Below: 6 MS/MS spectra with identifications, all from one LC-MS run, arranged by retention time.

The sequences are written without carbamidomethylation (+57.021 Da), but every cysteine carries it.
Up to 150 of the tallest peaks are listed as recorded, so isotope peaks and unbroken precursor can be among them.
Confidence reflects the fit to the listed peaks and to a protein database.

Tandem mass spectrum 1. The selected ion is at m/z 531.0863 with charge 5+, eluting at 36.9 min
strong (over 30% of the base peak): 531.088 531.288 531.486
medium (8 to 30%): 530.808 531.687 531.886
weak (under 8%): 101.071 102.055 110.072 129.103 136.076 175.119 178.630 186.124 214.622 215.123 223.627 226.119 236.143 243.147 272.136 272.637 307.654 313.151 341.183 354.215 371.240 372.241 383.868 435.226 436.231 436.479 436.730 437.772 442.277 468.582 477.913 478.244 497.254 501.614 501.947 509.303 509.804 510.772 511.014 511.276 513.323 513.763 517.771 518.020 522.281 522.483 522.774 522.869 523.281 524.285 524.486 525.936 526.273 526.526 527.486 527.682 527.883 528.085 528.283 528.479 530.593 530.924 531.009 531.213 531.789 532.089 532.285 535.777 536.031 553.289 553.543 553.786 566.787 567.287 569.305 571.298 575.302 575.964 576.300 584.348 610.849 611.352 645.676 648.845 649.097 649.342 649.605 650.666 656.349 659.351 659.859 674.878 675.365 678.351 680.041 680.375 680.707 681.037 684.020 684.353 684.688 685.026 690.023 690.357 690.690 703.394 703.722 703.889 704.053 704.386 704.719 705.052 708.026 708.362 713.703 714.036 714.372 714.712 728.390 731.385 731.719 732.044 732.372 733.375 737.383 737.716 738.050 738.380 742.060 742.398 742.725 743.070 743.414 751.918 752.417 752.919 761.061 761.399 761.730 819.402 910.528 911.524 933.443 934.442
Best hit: RRDDAPRPGQPGQGPRPAGTAAAPVR
How sure: almost certain
Error: +1.5 ppm
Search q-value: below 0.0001
Stretches of unproven order: R1-D3, P6-G9, G14-G19, P24-V25
What each peak is:
immonium Q	101.07
y1	175.12
y3++	186.12
b3++	214.62
b3++ isotope	215.12
int. QP	226.12
b4++	272.14
b4++ isotope	272.64
b5++	307.65
b9+++	341.18
y3-NH3	354.22
y3	371.24
y3 isotope	372.24
b10+++	383.87
b12+++	435.23
y4	442.28
b13+++	477.91
b13+++ isotope	478.24
y16+++	501.61
y16+++ isotope	501.95
y5	513.32
precursor-H2O^5	527.49
precursor-NH3^5	527.68
precursor-NH3^5 isotope	527.88
precursor-NH3^5 2nd isotope	528.09
precursor-NH3^5 3rd isotope	528.28
precursor^5	531.09
precursor^5 isotope	531.29
precursor^5 2nd isotope	531.49
precursor^5 3rd isotope	531.69
b10-NH3++	566.79
b10-NH3++ isotope	567.29
b10++	575.30
y6	584.35
y13++	610.85
y13++ isotope	611.35
b19+++	656.35
y14++	674.88
y21+++	680.04
y21+++ isotope	680.38
y21+++ 2nd isotope	680.71
y21+++ 3rd isotope	681.04
b20+++	690.02
b20+++ isotope	690.36
b20+++ 2nd isotope	690.69
y15++	703.39
y22+++	703.72
y15++ isotope	703.89
y22+++ isotope	704.05
y22+++ 2nd isotope	704.39
y22+++ 3rd isotope	704.72
b21+++	713.70
b21+++ isotope	714.04
b21+++ 2nd isotope	714.37
b21+++ 3rd isotope	714.71
b22+++	737.38
b22+++ isotope	737.72
b22+++ 2nd isotope	738.05
b22+++ 3rd isotope	738.38
y23+++	742.06
y23+++ isotope	742.40
y16++	751.92
y16++ isotope	752.42
y16++ 2nd isotope	752.92
b23+++	761.06
b23+++ isotope	761.40
b23+++ 2nd isotope	761.73

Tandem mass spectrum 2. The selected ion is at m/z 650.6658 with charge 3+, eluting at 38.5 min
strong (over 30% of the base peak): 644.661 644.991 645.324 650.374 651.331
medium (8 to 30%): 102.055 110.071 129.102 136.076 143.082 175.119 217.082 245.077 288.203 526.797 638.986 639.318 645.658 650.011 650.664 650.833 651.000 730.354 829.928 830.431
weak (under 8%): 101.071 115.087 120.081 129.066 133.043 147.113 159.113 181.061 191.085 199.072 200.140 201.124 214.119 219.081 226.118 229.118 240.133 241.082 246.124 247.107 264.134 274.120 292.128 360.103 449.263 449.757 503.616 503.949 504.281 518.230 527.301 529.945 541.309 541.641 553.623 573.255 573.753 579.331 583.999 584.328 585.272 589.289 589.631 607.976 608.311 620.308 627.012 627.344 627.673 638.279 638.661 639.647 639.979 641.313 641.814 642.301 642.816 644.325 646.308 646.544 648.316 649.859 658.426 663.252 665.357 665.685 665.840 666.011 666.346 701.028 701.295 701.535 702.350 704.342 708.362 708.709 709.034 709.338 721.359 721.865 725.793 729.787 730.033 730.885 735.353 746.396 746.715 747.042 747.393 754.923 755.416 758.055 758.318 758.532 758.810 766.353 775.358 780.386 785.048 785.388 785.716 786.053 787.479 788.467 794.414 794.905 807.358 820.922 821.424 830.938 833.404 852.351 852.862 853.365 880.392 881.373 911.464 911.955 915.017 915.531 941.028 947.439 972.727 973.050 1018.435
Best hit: QYAKEYDHQEKELIR
How sure: almost certain
Error: +5.8 ppm
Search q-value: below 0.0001
Stretches of unproven order: Y6-D7, K11-E12
What each peak is:
a1	101.07
immonium E	102.06
immonium H	110.07
immonium Y	136.08
y1	175.12
int. AK	200.14
a2	264.13
b2-H2O	274.12
y2	288.20
b2	292.13
y7-H2O++	449.26
y7-NH3++	449.76
b8++	518.23
y8++	526.80
y8++ isotope	527.30
y12+++	529.95
y13+++	553.62
b9-H2O++	573.26
b9-NH3++	573.75
y14+++	607.98
y14+++ isotope	608.31
b5	620.31
b10-NH3++	638.28
precursor-H2O+++	644.66
precursor-NH3+++	644.99
precursor-NH3+++ isotope	645.32
precursor-NH3+++ 2nd isotope	645.66
precursor+++	650.66
precursor+++ isotope	651.00
precursor+++ 2nd isotope	651.33
y5	658.43
y10++	665.84
y10++ isotope	666.35
y11-H2O++	721.36
y11-H2O++ isotope	721.87
y11++	730.35
b6-NH3	766.35
b12++	775.36
y6	787.48
y12++	794.41
y13-H2O++	820.92
y13-H2O++ isotope	821.42
y13++	829.93
y13++ isotope	830.43
y13++ 2nd isotope	830.94
b7-H2O	880.39
b7-NH3	881.37
y14++	911.46
y7	915.53
b8-NH3	1018.44

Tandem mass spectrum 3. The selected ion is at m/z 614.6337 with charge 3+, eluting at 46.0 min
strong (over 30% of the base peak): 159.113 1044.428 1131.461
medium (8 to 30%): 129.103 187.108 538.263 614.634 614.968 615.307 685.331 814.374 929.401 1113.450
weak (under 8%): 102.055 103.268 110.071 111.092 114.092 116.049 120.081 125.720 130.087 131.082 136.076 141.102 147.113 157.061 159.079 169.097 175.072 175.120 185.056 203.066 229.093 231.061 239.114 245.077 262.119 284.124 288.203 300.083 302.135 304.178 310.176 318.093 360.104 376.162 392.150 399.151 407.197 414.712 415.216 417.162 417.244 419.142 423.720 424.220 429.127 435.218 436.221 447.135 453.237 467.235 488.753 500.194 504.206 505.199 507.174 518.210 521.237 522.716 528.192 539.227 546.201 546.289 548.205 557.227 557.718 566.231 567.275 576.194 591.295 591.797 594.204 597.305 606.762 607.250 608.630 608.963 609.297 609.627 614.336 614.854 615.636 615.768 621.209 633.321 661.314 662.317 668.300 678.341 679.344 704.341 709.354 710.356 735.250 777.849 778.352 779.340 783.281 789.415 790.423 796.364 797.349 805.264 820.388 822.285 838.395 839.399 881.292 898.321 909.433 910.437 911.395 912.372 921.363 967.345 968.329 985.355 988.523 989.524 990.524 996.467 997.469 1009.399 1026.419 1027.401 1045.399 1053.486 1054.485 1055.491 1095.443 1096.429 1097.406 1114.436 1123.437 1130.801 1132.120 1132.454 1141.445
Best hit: RFMPEKGSAEYEELR
How sure: highly likely
Error: +0.8 ppm
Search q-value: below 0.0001
Stretches of unproven order: R1-F2, P4-E5
What each peak is:
immonium E	102.06
immonium F	120.08
immonium Y	136.08
y1	175.12
y2	288.20
b2	304.18
b7-H2O++	414.71
b7-H2O++ isotope	415.22
y3	417.24
b7++	423.72
b3	435.22
b3 isotope	436.22
b8++	467.24
y4	546.29
b10++	567.28
y10++	591.30
y10++ isotope	591.80
precursor-H2O+++	608.63
precursor-H2O+++ isotope	608.96
precursor-H2O+++ 2nd isotope	609.30
precursor-H2O+++ 3rd isotope	609.63
precursor+++	614.63
precursor+++ isotope	614.97
precursor+++ 2nd isotope	615.31
precursor+++ 3rd isotope	615.64
a5	633.32
b5	661.31
b5 isotope	662.32
y12++	704.34
y5	709.35
y5 isotope	710.36
b13++	777.85
b13++ isotope	778.35
b6	789.42
b6 isotope	790.42
y6-H2O	820.39
y6	838.40
y6 isotope	839.40
y7	909.43
y7 isotope	910.44
y8	996.47
y8 isotope	997.47
y9	1053.49
y9 isotope	1054.49
y9 2nd isotope	1055.49

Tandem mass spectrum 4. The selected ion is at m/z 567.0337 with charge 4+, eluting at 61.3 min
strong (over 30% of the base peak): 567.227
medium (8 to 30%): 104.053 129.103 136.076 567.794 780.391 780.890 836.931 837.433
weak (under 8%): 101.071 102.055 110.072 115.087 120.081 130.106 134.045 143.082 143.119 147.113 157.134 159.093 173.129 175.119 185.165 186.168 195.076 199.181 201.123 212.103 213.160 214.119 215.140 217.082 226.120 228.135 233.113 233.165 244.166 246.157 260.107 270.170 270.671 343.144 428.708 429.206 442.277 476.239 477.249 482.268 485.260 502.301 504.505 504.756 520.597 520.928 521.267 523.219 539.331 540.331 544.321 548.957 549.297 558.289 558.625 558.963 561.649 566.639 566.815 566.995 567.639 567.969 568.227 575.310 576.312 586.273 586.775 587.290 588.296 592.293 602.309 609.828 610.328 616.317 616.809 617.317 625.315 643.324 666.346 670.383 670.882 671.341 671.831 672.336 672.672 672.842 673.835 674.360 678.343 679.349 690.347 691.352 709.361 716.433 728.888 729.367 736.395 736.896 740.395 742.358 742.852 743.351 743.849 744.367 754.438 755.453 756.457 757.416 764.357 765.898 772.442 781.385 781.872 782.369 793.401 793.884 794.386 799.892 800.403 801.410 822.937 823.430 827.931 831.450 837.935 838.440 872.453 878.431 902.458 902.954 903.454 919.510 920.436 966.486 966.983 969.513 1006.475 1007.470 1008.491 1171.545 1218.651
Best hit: AAADKEKGTKFAPEDIMQTVD
How sure: almost certain
Error: +2.7 ppm
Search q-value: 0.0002
Stretches of unproven order: D4-T9, K10-A12, P13-D15
What each peak is:
immonium Q	101.07
immonium E	102.06
immonium M	104.05
a2	115.09
immonium F	120.08
y1	134.05
b2	143.08
b3	214.12
y2	233.11
b15+++	520.60
b15+++ isotope	520.93
b15+++ 2nd isotope	521.27
b16+++	558.29
b16+++ isotope	558.63
b16+++ 2nd isotope	558.96
b12++	609.83
b12++ isotope	610.33
b19+++	678.34
b15++	780.39
b15++ isotope	780.89
b15++ 2nd isotope	781.39
b16-H2O++	827.93
b16++	836.93
b16++ isotope	837.43
b16++ 2nd isotope	837.94
b16++ 3rd isotope	838.44
b9	872.45
b17++	902.46
b17++ isotope	902.95
b17++ 2nd isotope	903.45
b18++	966.49
b18++ isotope	966.98
b19-NH3++	1008.49
b12	1218.65

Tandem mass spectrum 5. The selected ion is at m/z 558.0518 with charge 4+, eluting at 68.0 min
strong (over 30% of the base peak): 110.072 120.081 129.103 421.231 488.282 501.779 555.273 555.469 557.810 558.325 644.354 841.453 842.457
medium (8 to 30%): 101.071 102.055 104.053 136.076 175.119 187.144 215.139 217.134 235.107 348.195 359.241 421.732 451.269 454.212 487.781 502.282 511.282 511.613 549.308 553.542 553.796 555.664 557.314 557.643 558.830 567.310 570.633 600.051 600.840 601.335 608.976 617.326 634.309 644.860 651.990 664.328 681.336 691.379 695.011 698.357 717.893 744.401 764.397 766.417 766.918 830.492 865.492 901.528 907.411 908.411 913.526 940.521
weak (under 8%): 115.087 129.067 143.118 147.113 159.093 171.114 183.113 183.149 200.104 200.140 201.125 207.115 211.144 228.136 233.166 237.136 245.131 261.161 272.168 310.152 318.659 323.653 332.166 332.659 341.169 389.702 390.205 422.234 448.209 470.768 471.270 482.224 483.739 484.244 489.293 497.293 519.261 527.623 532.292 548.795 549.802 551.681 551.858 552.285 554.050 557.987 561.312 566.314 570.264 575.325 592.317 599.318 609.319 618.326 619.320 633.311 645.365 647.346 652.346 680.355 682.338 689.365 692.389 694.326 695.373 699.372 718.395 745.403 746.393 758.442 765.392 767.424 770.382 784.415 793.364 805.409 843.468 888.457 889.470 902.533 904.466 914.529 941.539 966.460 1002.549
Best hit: QVKNNNPFSFLVPPKESQR
How sure: almost certain
Error: +3.5 ppm
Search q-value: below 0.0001
Stretches of unproven order: Q1-V2, K3-N6, F10-L11, K15-Q18
What each peak is:
a1	101.07
immonium E	102.06
immonium F	120.08
y1	175.12
a2	200.14
b2	228.14
b6-NH3++	341.17
int. SFL	348.20
y7++	421.23
y7++ isotope	421.73
y7++ 2nd isotope	422.23
y8++	470.77
y8++ isotope	471.27
y13+++	511.28
y13+++ isotope	511.61
precursor-H2O++++	553.54
precursor-NH3++++	553.80
precursor-NH3++++ isotope	554.05
int. PFSFL	592.32
y10++	600.84
y11++	644.35
y11++ isotope	644.86
y11++ 2nd isotope	645.37
y5	647.35
b6-H2O	680.36
b6-NH3	681.34
b6-NH3 isotope	682.34
int. PFSFLV	691.38
int. PFSFLV isotope	692.39
b6	698.36
y12++	717.89
y12++ isotope	718.40
y6	744.40
y6 isotope	745.40
y13++	766.42
y13++ isotope	766.92
y13++ 2nd isotope	767.42
y7	841.45
y7 isotope	842.46
y8	940.52

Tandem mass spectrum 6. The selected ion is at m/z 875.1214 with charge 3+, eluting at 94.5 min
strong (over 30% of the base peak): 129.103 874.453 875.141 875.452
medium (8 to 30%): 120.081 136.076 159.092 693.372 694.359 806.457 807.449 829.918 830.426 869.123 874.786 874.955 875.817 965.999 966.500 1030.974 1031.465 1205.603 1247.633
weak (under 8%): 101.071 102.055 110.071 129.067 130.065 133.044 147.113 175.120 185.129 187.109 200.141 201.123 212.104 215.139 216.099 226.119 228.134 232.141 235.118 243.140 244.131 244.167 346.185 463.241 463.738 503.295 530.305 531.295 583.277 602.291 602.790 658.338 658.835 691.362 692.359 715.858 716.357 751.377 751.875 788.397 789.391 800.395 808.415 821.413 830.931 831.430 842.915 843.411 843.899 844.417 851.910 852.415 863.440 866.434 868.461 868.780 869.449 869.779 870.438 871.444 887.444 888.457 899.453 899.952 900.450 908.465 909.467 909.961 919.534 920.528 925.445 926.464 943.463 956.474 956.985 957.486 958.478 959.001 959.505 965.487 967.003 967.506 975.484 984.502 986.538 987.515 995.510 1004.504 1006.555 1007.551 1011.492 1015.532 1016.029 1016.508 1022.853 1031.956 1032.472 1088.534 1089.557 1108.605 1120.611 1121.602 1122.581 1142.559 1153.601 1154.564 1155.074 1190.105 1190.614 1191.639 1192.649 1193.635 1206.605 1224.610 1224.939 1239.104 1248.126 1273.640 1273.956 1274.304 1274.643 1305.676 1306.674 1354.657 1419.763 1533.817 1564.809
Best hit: KNAM[+15.9949]FVPHYTLNANSIIYALNGR
How sure: almost certain
Error: +1.8 ppm
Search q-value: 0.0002
Stretches of unproven order: K1-V6, P7-L11, A19-L20
What each peak is:
immonium H	110.07
immonium F	120.08
immonium Y	136.08
y1	175.12
b2-NH3	226.12
y2	232.14
y3	346.19
y5	530.31
y6	693.37
b14-H2O++	800.40
y7	806.46
b15-H2O++	843.90
y8	919.53
b17-NH3++	957.49
y17++	959.00
y17++ isotope	959.51
b17++	966.00
b17++ isotope	966.50
b17++ 2nd isotope	967.00
b17++ 3rd isotope	967.51
y9	1006.56
y9 isotope	1007.55
y10	1120.61
y11	1191.64
y11 isotope	1192.65
y22-H2O++	1239.10
y12	1305.68
y12 isotope	1306.67

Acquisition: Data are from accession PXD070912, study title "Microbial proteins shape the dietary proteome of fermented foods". Bead-beating lysis in 5% SDS, S-Trap digestion with trypsin, 1 µg peptides on 75 cm PepMap C18 nanoLC, 140 min gradient, Orbitrap Exploris 480 DDA top-15. Experimental condition: material: tempeh; extract: SDS lysate, S-Trap tryptic peptides. The protein sample was treated with trypsin for digestion. The instrument in this experiment was Orbitrap Exploris 480; ions were fragmented by HCD.